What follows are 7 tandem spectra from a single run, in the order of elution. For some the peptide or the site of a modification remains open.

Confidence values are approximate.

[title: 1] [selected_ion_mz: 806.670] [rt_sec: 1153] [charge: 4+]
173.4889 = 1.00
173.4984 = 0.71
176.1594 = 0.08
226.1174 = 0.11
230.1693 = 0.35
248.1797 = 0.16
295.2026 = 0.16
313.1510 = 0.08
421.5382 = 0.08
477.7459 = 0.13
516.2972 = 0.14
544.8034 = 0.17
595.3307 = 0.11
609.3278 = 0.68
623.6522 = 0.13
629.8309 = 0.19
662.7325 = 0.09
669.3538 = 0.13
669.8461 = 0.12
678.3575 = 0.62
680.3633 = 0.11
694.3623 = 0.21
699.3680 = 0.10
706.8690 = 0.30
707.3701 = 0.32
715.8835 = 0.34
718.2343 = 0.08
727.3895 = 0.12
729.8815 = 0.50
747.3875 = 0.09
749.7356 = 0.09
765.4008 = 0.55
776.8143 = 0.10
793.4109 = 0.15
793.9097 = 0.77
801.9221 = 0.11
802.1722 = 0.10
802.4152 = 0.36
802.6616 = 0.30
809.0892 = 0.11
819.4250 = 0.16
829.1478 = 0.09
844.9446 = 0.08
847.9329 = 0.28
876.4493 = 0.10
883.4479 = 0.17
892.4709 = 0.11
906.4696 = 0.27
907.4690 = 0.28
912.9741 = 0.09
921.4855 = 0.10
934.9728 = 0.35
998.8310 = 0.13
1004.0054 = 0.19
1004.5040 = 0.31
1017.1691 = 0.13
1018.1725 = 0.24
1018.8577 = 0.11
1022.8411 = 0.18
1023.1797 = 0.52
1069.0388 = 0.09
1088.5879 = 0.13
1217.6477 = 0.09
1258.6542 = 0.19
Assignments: 295.2026 y3^2+; 1088.5879 y8; 1258.6542 y10; 629.8309 y10^2+; 678.3575 y11^2+; 706.8690 y12^2+; 819.4250 y14^2+; 847.9329 y15^2+; 883.4479 y16^2+; 1004.0054 y19^2+; 516.2972 b6^2+; 544.8034 b7^2+; 1217.6477 b8; 609.3278 b8^2+; 694.3623 b10^2+; 729.8815 b11^2+; 765.4008 b12^2+; 793.9097 b13^2+; 906.4696 b15^2+; 934.9728 b16^2+; 669.3538 y11-H2O^2+; 669.8461 y11-NH3^2+; 802.1722 prec-H2O^4+; 802.4152 prec-NH3^4+; 226.1174 internal-PQ; 313.1510 internal-P[+15.9949]GAA; 230.1693 whole tag; 707.3701 y12^2+ iso1; 802.6616 prec-NH3^4+ iso1; 1004.5040 y19^2+ iso1
Rank 1: [+229.1629]-GESGNK[+229.1629]GEP[+15.9949]GAAGPQGPP[+15.9949]GPSGEEGK[+229.1629]R (leaning, 70%)
Observed mass: 3222.651 Da

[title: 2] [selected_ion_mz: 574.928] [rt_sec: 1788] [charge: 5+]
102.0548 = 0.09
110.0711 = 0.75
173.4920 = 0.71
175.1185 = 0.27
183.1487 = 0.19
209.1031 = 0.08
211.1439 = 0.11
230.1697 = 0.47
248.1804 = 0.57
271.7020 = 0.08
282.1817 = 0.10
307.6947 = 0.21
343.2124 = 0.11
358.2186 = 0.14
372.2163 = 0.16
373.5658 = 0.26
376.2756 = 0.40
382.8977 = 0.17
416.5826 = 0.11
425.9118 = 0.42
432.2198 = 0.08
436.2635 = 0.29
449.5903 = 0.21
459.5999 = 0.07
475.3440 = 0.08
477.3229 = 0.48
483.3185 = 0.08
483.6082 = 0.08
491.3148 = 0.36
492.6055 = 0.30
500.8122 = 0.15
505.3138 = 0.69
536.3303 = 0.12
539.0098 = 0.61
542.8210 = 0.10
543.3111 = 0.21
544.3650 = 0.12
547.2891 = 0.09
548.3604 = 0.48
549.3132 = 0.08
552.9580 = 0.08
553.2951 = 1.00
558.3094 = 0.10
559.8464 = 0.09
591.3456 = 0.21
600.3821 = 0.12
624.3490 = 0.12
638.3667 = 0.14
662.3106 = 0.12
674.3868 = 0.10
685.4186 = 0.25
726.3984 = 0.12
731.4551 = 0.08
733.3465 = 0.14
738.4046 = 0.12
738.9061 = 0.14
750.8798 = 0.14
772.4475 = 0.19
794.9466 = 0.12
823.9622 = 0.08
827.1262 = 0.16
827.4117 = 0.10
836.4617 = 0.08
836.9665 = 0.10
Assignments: 376.2756 y1; 477.3229 y2; 548.3604 y3; 685.4186 y4; 343.2124 y4^2+; 772.4475 y5; 542.8210 y8^2+; 591.3456 y9^2+; 505.3138 b4^2+; 382.8977 b5^3+; 638.3667 b6^2+; 425.9118 b6^3+; 449.5903 b7^3+; 738.4046 b8^2+; 492.6055 b8^3+; 794.9466 b9^2+; 836.4617 b10-H2O^2+; 282.1817 internal-PLA; 102.0548 Imm-E; 110.0711 Imm-H; 230.1697 whole tag; 738.9061 b8^2+ iso1; 836.9665 b10-H2O^2+ iso1
Rank 1: [+229.1629]-K[+100.0160]K[+229.1629]GHHEAELTPLAQSHATK[+229.1629] (fairly confident, 90%)
Monoisotopic mass: 2869.6019 Da | Intensity explained: 44% | Cleavages seen: 13 of 18 | Observed mass: 2869.604 Da

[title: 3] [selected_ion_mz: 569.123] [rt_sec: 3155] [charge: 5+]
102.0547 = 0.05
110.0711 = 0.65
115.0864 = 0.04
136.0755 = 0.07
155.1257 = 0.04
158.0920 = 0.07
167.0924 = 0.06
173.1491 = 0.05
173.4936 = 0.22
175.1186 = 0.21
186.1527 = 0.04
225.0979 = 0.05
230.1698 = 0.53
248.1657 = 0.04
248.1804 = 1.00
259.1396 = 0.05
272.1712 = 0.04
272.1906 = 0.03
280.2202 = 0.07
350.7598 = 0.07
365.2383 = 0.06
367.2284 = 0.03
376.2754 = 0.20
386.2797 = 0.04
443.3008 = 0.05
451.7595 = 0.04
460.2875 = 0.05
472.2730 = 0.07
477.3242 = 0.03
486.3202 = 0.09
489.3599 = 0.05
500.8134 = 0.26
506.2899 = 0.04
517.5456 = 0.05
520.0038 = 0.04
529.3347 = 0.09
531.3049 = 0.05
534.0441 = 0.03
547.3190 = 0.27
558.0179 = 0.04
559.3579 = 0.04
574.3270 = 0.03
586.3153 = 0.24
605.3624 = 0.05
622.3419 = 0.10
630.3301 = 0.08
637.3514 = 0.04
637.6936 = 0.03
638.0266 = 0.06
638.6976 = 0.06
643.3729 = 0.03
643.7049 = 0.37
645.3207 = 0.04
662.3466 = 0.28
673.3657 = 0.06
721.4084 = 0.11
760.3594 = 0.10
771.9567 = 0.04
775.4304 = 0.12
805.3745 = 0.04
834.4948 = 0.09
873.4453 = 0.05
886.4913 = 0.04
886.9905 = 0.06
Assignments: 175.1186 y1; 547.3190 y5; 662.3466 y6; 775.4304 y7; 350.7598 b2^2+; 386.2797 b3^2+; 443.3008 b4^2+; 500.8134 b5^2+; 486.3202 b7^3+; 529.3347 b8^3+; 605.3624 b10^3+; 643.7049 b11^3+; 158.0920 y1-NH3; 259.1396 y2-NH3; 645.3207 y6-NH3; 102.0547 Imm-E; 110.0711 Imm-H; 230.1698 whole tag
Rank 1: [+229.1629]-K[+229.1629]LANDVK[+229.1629]ENNDHLN[+0.9840]GLTTR as its M+1 isotope (fairly confident, 90%)
Monoisotopic mass: 2839.5761 Da | Intensity explained: 46% | Cleavages seen: 12 of 18 | Observed mass: 2840.579 Da (M+1 peak)

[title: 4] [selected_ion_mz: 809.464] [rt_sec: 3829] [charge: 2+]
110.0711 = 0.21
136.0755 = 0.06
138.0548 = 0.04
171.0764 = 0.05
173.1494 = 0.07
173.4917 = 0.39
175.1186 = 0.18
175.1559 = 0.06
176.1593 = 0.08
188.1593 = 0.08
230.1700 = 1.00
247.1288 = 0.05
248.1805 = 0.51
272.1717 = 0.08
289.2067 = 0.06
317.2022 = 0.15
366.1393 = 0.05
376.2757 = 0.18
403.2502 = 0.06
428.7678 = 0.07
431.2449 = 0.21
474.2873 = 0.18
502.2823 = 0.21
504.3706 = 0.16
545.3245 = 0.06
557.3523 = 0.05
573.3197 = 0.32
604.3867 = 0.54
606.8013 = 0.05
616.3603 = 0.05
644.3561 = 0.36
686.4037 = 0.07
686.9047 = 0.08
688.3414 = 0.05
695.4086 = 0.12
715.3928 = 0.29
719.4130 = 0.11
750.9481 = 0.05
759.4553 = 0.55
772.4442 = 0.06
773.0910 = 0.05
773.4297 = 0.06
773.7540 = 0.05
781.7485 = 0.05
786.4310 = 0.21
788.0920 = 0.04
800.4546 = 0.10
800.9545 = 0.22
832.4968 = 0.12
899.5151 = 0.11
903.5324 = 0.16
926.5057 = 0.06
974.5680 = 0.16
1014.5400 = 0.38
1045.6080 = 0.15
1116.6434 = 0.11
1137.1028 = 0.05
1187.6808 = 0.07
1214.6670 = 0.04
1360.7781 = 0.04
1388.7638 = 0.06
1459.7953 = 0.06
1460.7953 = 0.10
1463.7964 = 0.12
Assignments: 376.2757 y1; 604.3867 y2; 719.4130 y3; 832.4968 y4; 903.5324 y5; 974.5680 y6; 1045.6080 y7; 1116.6434 y8; 1187.6808 y9; 317.2022 b1; 431.2449 b2; 502.2823 b3; 573.3197 b4; 644.3561 b5; 715.3928 b6; 786.4310 b7; 899.5151 b8; 1014.5400 b9; 289.2067 a1; 403.2502 a2; 474.2873 a3; 545.3245 a4; 616.3603 a5; 800.4546 prec-H2O^2+; 800.9545 prec-NH3^2+; 230.1700 whole tag
Rank 1: [+229.1629]-SNAAAAALDK[+100.0160]K[+229.1629] (fairly confident, 90%)
Monoisotopic mass: 1616.9139 Da | Intensity explained: 58% | Cleavages seen: 10 of 10 | Observed mass: 1616.913 Da

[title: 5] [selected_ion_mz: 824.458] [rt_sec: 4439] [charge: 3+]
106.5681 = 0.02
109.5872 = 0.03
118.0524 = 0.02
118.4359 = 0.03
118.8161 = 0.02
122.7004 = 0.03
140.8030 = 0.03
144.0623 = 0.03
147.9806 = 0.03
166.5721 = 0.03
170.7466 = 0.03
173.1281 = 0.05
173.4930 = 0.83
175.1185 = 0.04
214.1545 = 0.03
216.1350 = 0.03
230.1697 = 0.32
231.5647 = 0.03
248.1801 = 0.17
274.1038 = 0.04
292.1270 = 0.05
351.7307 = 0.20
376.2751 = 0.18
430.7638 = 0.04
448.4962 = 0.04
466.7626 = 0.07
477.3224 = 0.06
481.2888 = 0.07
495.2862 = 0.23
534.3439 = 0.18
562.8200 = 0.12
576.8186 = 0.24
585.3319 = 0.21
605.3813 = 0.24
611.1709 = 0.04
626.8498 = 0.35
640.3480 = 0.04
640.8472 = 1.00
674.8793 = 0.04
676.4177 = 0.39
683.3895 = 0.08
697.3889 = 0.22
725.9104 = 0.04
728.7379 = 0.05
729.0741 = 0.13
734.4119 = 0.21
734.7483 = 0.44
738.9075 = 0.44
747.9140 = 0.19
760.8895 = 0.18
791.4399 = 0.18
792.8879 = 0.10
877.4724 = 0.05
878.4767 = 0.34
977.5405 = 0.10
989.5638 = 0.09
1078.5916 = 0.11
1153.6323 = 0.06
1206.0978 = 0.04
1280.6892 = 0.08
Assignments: 376.2751 y1; 477.3224 y2; 534.3439 y3; 605.3813 y4; 676.4177 y5; 791.4399 y6; 878.4767 y7; 977.5405 y8; 1078.5916 y9; 351.7307 b2^2+; 430.7638 b4^2+; 989.5638 b5; 495.2862 b5^2+; 576.8186 b6^2+; 1280.6892 b7; 640.8472 b7^2+; 697.3889 b8^2+; 747.9140 b9^2+; 738.9075 b9-H2O^2+; 274.1038 internal-DTG; 292.1270 internal-YQ; 230.1697 whole tag
Rank 1: [+229.1629]-K[+229.1629]DTGEYQITVSN[+0.9840]AAGTK[+229.1629] (confident, 99%)
Monoisotopic mass: 2470.3524 Da | Intensity explained: 56% | Cleavages seen: 14 of 16 | Observed mass: 2470.352 Da

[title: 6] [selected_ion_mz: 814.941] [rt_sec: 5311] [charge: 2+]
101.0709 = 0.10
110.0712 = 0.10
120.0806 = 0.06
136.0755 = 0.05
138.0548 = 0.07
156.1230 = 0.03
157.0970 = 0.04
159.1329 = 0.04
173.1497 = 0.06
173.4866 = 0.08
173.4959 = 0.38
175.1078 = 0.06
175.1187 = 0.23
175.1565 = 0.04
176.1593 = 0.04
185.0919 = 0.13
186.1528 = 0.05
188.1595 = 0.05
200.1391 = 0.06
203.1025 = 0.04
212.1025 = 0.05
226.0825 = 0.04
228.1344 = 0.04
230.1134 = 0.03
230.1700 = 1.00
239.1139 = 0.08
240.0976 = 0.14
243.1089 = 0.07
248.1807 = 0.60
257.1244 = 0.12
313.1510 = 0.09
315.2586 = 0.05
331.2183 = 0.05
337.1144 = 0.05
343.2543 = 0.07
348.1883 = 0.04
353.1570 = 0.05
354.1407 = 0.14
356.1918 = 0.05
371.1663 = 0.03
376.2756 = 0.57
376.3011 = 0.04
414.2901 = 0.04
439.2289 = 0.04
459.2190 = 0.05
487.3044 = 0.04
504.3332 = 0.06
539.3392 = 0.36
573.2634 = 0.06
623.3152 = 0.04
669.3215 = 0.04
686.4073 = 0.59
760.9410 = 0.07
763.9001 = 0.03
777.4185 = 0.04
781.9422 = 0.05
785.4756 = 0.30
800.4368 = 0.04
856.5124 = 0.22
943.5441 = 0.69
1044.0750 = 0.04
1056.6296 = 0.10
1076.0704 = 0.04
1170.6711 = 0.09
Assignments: 376.2756 y1; 539.3392 y2; 686.4073 y3; 785.4756 y4; 856.5124 y5; 943.5441 y6; 1056.6296 y7; 1170.6711 y8; 203.1025 b2; 459.2190 b4; 573.2634 b5; 185.0919 b2-H2O; 313.1510 b3-H2O; 669.3215 b6-NH3; 175.1078 a2; 200.1391 internal-NI-CO; 212.1025 internal-TQ-H2O; 228.1344 internal-NI; 230.1134 internal-TQ; 243.1089 internal-QN; 257.1244 internal-QQ; 356.1918 internal-QNI; 371.1663 internal-QQN; 101.0709 Imm-Q; 120.0806 Imm-F; 136.0755 Imm-Y; 230.1700 whole tag
Rank 1: TTQQNISAVFYK[+229.1629] (fairly confident, 90%)
Monoisotopic mass: 1627.8773 Da | Intensity explained: 62% | Cleavages seen: 9 of 11 | Observed mass: 1627.867 Da

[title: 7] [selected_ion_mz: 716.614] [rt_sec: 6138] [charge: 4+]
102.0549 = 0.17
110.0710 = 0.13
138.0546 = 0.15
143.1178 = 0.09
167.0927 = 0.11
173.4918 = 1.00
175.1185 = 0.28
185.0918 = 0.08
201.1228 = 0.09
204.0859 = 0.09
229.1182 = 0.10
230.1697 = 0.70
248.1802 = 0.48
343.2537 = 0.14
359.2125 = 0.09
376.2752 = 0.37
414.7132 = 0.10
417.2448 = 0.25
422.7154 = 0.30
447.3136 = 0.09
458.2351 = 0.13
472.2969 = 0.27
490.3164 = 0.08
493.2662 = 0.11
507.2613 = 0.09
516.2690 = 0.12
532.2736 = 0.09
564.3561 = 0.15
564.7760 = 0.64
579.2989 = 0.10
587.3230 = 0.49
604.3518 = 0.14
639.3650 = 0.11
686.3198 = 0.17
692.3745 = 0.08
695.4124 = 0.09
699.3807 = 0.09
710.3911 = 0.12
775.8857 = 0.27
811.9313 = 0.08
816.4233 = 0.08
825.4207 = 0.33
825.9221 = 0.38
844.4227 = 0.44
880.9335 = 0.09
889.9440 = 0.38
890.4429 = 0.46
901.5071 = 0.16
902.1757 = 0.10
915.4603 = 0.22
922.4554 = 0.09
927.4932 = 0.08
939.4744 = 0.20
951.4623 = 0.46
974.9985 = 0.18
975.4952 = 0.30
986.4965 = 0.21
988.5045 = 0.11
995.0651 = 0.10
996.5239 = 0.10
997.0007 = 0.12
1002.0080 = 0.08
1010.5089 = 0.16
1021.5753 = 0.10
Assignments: 175.1185 y1; 417.2448 y3; 532.2736 y4; 951.4623 y7; 775.8857 y12^2+; 825.4207 y13^2+; 889.9440 y14^2+; 939.4744 y15^2+; 974.9985 y16^2+; 1010.5089 y17^2+; 359.2125 b1; 472.2969 b2; 587.3230 b3; 844.4227 b5; 915.4603 b6; 986.4965 b7; 880.9335 y14-H2O^2+; 1002.0080 y17-NH3^2+; 997.0007 b16-NH3^2+; 816.4233 a5; 102.0549 Imm-E; 110.0710 Imm-H; 230.1697 whole tag; 825.9221 y13^2+ iso1; 890.4429 y14^2+ iso1; 975.4952 y16^2+ iso1
Rank 1: [+229.1629]-EIDQEAAVEVSQLRDPQH[+57.0215]DLER (leaning, 70%)
Observed mass: 2862.427 Da

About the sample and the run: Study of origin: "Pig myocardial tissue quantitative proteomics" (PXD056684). Species of origin: Sus scrofa domesticus. Recorded for this sample: strain: Large White; material: myocardial tissue. The digesting enzyme was trypsin. Spectra from Orbitrap Fusion, fragmentation method HCD.